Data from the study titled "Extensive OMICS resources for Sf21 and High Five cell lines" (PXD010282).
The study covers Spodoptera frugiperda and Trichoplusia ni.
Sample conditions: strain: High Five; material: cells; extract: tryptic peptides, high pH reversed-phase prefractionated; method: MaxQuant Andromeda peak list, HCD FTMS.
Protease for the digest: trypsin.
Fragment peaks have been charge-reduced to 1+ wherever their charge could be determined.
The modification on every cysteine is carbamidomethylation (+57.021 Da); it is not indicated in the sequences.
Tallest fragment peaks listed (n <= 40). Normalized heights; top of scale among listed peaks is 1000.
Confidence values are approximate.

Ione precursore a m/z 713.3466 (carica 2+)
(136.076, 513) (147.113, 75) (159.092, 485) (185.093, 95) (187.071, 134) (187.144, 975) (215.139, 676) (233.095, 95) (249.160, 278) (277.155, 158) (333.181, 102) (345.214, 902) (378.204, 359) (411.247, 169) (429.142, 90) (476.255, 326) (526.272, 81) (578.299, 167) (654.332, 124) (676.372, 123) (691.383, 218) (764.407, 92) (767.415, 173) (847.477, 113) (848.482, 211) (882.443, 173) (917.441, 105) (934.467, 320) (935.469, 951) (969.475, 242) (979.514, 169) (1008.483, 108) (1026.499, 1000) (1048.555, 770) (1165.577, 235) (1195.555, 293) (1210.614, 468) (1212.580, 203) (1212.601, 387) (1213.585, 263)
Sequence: (+43.01)-GIWGSDLQDHVR, probability 0.80; else none of these, probability 0.20
Measured neutral mass: 1424.679 Da
Ions assigned: y9+ (1026.499), W immonium (159.092), y10-NH3+ (1195.555), y10+ iso1 (1213.585), y8+ (969.475), y10+ (1212.580), y7+ (882.443), y6+ (767.415), y3+ (411.247), y5+ (654.332), y9-H2O+ (1008.483), y4+ (526.272)